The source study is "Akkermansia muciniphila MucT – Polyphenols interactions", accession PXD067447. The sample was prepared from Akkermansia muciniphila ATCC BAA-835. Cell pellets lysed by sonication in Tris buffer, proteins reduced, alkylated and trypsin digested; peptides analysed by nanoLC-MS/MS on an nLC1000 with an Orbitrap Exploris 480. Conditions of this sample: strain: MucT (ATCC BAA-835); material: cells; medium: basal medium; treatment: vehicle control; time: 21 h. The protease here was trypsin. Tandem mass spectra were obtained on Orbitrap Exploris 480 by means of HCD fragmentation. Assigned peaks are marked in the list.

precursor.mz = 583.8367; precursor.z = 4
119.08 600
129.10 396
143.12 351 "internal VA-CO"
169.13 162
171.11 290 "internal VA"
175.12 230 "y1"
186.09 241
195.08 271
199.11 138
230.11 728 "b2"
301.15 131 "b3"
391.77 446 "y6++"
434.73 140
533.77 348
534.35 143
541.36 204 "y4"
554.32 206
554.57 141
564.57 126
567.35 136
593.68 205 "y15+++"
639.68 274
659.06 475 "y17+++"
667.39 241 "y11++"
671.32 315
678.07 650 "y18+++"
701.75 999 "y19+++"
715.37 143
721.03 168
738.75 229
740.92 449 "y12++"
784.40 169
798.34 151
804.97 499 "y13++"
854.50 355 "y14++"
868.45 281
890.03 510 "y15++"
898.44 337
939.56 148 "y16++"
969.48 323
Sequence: TQAGPVAVKFHEGIDIKPLRR (secure, 99%)
Molecular formula: C105H174N32O28 | Monoisotopic mass: 2331.3175 Da | Error: +0.1 ppm | Share of listed intensity explained: 56% | Cleavages seen: 12 of 20 | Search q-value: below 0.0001 | Protein match: Peptidase M23 (Amuc_0465, B2UNJ1) | Organism: Akkermansia muciniphila | Precursor neutral mass: 2331.318 Da | Order taken from the database: T1-Q2, H11-D15, I16-K17, P18-R20